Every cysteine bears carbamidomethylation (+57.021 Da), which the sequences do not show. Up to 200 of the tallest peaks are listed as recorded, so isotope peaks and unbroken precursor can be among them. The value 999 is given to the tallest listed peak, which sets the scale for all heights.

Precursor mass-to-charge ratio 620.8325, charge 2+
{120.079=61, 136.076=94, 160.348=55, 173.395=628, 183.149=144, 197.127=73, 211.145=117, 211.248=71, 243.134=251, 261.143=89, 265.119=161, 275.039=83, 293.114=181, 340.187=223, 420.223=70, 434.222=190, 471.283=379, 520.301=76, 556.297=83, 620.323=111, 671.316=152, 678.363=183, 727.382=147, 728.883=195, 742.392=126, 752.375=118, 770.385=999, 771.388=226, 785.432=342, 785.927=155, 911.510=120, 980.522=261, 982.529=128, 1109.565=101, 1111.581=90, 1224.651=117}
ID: LHDTFGVPIEL, 0.99
PTMs: none | Molecular formula: C58H89N13O17 | Precursor error: +0.4 ppm | Backbone bonds with an ion: 5 of 10 | Taxon: Ferrimicrobium acidiphilum | Residues the ladder does not order: L1-G6
Ions assigned:
- 120.079: Imm-F
- 183.149: int PI-28
- 197.127: int VP
- 211.145: int PI
- 243.134: y2-18
- 261.143: y2
- 340.187: int PIE
- 434.222: b8^2
- 471.283: y4
- 671.316: b6
- 742.392: a7
- 752.375: b7-18
- 770.385: b7
- 771.388: b7+i
- 980.522: b9
- 1109.565: b10

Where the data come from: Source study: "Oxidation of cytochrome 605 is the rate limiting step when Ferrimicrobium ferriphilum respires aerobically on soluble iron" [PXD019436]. Material from Ferrimicrobium acidiphilum DSM 19497 was analysed. Sample details: run type: fraction series; strain: DSM 19497; material: cells; fraction: basic reverse phase fraction 02. Peptides were produced with trypsin as the protease. Tandem mass spectra were obtained on Orbitrap Fusion by means of HCD fragmentation.